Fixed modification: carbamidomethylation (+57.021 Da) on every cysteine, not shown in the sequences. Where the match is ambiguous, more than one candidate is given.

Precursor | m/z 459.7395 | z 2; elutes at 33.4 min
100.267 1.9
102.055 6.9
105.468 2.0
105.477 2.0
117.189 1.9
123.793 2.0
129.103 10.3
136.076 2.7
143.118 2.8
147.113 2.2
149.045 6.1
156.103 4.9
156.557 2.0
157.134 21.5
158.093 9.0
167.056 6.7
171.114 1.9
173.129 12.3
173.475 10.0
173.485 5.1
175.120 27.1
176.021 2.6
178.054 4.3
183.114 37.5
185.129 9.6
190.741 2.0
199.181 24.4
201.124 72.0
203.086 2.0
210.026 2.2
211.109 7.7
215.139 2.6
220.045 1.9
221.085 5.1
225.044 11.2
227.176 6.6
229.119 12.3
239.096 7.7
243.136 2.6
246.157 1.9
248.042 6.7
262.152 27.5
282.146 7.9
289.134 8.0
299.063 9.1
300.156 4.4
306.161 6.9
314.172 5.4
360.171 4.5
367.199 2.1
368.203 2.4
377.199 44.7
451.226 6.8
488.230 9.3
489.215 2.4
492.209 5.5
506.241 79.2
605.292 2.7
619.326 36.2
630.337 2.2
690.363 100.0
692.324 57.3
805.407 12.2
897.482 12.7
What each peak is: y1 (175.12) | y2 (306.16) | y3 (377.20) | y4 (506.24) | y5 (619.33) | y6 (690.36) | b2 (229.12) | b3 (300.16) | y1-NH3 (158.09) | y2-NH3 (289.13) | y3-NH3 (360.17) | y4-H2O (488.23) | y4-NH3 (489.22) | b2-H2O (211.11) | b3-H2O (282.15) | a1 (102.06) | a2 (201.12) | precursor-NH3 2+ (451.23) | int VA-CO (143.12) | int AL-CO (157.13) | int VA (171.11) | int AL (185.13) | int AM (203.09) | int LE-CO (215.14) | int LE (243.14) | int ALE (314.17)
Rank 1: EVALEAMR - 99%
PTMs: none
Chemical formula: C38H67N11O13S
Bonds covered: 6 of 7
Species: Nitratidesulfovibrio vulgaris
Precursor neutral mass: 917.464 Da
Another precursor seems to contribute: ILSIDDSR, charge 2, m/z 459.75; its peaks: b2 (227.18) | y2 (262.15) | y4 (492.21) | y5 (605.29) | y6 (692.32) | y7 (805.41)

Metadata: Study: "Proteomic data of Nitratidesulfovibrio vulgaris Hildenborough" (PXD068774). The sample was obtained from Nitratidesulfovibrio vulgaris str. Hildenborough. Experimental condition: strain: Hildenborough DSM 644; material: whole cell pellet; treatment: no sulfamethoxazole; dose: 0 µM; medium: hydrogen, acetate, sulfate; time: day 31, late stationary phase; extract: tryptic digest of crude extract. The protease used was trypsin. Recorded with HCD fragmentation (instrument: Orbitrap Fusion).